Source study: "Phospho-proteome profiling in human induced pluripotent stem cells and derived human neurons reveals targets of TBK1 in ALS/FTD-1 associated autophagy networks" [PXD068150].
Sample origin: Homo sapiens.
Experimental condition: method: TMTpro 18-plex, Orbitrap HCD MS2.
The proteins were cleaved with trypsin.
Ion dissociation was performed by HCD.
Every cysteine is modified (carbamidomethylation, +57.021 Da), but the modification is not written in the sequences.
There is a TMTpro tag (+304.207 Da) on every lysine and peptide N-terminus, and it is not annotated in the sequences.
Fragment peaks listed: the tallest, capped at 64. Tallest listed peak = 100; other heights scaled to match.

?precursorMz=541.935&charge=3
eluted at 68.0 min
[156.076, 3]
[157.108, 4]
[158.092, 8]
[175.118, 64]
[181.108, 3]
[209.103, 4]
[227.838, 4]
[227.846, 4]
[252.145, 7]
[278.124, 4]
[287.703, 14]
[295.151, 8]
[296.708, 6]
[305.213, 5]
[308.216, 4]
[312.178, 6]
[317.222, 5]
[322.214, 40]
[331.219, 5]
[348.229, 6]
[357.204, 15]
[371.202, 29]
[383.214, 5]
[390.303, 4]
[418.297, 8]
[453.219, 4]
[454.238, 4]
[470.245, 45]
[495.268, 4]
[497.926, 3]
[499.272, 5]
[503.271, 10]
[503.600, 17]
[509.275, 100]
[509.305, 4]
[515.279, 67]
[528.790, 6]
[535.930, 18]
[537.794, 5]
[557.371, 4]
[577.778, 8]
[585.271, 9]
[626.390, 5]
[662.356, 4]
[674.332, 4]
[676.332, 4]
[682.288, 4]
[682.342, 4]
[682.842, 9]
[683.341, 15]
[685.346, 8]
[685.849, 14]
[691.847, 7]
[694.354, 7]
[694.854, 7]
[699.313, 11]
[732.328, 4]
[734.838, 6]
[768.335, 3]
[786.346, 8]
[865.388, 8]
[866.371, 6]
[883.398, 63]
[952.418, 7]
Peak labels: 175.118 (y(1) +R), 312.178 (y(2) +H), 383.214 (y(3) +A), 470.245 (y(4) +S), 585.271 (y(5) +D), 699.313 (y(6) +N), 786.346 (y(7) +S), 883.398 (y(8) +P), 418.297 (b(1) +L), 287.703 (b(2)^2 +R), 371.202 (b(3)^2 +S[+79.9663]), 577.778 (b(7)^2), 157.108 (y(1)-H2O), 158.092 (y(1)-NH3), 295.151 (y(2)-NH3), 453.219 (y(4)-NH3), 682.288 (y(6)-NH3), 768.335 (y(7)-H2O), 865.388 (y(8)-H2O), 866.371 (y(8)-NH3), 952.418 (y(9)-H3PO4), 557.371 (b(2)-NH3), 322.214 (b(3)-H3PO4^2), 454.238 (b(5)-H2O^2), 528.790 (b(7)-H3PO4^2), 390.303 (a(1)), 509.275 (precursor-H3PO4^3), 535.930 (precursor-H2O^3), 181.108 (AH-CO internal), 209.103 (AH internal), 305.213 (cleaved tag)
What it could be:
  LRS[+79.9663]PSNDSAHR	almost certain
Modified residues: phosphorylation on S3 | Elemental formula: C57[13C]7H108N21[15N]2O24P | Calculated mass: 1622.7851 Da | Share of listed intensity explained: 65% | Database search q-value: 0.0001 | From protein: Zinc finger CCCH domain-containing protein 13 (ZC3H13, Q5T200) | Location: 1206-1216 | Precursor neutral mass: 1622.783 Da | Residues the ladder does not order: none